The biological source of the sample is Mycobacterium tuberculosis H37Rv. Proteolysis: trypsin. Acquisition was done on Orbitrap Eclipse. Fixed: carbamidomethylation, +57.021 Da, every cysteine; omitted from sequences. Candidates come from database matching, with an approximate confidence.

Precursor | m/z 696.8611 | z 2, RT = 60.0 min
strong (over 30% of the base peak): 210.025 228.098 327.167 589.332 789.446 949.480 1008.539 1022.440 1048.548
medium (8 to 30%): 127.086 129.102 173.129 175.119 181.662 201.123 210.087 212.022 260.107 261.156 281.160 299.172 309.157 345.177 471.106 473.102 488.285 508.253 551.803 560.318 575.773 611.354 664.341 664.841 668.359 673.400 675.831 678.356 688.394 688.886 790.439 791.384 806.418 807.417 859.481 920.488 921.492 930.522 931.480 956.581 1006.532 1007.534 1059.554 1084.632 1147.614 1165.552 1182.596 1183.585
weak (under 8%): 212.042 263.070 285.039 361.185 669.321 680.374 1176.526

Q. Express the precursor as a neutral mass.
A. Applying (m/z − 1.00728) × 2 yields 1391.708 Da.

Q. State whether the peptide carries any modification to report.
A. The answer is no.

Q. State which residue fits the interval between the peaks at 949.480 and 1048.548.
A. The gap amounts to 99.068; the matching residue is valine (V) at residue mass 99.068.

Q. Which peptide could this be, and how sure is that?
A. GSTVVCTVTGNGLK
How sure: confident, 99%

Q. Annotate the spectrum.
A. {"488.285": "y5+", "589.332": "y6+", "688.394": "y7+", "789.446": "y8+", "949.480": "y9+", "1048.548": "y10+", "1147.614": "y11+", "668.359": "y13++", "345.177": "b4+", "129.102": "y1-H2O+", "931.480": "y9-H2O+", "228.098": "b3-H2O+", "327.167": "b4-H2O+"}

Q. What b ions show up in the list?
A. b4.

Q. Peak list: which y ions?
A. y5, y6, y7, y8, y9, y10, y11 and y13.

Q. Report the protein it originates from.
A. Threonine synthase (thrC, P9WG59), residues 318 to 331.

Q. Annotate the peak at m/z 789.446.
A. Peak at m/z 789.446, assigned y8+: the last 8 residues (TVTGNGLK), charge 1+.